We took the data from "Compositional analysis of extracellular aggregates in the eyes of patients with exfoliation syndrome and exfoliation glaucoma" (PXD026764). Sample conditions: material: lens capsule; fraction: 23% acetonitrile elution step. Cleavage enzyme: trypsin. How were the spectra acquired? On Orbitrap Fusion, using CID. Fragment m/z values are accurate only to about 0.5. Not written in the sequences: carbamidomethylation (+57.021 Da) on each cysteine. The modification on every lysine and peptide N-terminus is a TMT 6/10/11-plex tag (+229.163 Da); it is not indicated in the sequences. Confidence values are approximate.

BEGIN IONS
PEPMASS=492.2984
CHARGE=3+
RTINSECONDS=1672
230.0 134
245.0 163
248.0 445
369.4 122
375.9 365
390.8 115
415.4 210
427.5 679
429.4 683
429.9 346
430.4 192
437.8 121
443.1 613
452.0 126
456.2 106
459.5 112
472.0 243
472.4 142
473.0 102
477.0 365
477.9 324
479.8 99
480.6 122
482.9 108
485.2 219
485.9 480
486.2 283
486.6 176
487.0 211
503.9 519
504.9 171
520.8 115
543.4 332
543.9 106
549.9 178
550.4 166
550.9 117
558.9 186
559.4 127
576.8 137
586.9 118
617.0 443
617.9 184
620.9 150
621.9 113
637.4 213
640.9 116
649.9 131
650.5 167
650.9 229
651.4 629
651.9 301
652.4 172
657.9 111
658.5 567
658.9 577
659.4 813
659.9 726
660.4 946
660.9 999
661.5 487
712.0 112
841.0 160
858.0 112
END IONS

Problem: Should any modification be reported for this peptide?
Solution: No modifications to list.

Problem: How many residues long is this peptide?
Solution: It has 9 residues.

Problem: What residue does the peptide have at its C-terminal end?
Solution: Lysine (K)

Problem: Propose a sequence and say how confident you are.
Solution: RTGNAEIQK
Assignment confidence: fairly high, 85%

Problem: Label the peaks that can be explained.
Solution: 375.9 -> y1 | 429.4 -> b6++ | 503.9 -> y2 | 504.9 -> y2 isotope | 543.9 -> b3 | 617.0 -> y3 | 617.9 -> y3 isotope | 858.0 -> b6

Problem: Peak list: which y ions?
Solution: y1, y2 and y3.

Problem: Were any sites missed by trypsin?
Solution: It contains 1, located after R1.

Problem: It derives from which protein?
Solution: Plakophilin-1 (PKP1, Q13835), residues 340 to 348.